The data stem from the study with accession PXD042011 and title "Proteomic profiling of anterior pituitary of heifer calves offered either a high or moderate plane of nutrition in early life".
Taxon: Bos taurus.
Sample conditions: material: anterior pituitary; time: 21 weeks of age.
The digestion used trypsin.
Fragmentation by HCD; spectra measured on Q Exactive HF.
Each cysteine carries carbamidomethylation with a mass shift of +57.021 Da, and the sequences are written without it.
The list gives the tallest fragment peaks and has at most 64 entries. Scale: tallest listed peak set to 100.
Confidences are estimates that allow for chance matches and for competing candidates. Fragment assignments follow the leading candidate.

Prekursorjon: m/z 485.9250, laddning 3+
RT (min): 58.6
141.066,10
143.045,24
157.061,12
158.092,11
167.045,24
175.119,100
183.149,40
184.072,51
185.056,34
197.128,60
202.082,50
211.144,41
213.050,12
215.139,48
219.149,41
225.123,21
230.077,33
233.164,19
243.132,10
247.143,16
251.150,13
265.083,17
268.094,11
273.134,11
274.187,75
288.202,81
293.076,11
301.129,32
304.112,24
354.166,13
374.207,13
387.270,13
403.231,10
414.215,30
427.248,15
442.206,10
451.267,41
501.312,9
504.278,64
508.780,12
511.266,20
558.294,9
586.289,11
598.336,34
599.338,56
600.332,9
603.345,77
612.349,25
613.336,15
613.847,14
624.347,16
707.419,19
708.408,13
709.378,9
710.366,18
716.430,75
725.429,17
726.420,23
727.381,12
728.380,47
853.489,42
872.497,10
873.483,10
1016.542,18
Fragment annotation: 158.092 y1-NH3 | 175.119 y1 | 202.082 a2 | 213.050 b2-NH3 | 230.077 b2 | 274.187 y2 | 374.207 internal-PLY | 403.231 y3 | 414.215 internal-LYH | 427.248 y7(2+) | 451.267 internal-HLVT | 504.278 y4 | 508.780 y8(2+) | 511.266 internal-PLYH | 603.345 y5 | 613.847 y10(2+) | 624.347 internal-PLYHL | 716.430 y6 | 728.380 precursor(2+) | 853.489 y7
Peptide: NDPLYHLVTEVR (very high)
Modifications: none | Calculated mass: 1454.7518 Da | Mass error: +1.0 ppm | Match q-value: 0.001 | Observed mass: 1454.753 Da | Peptide ends: one end was not made by the enzyme | Order taken from the database: N1-D2, P3-L4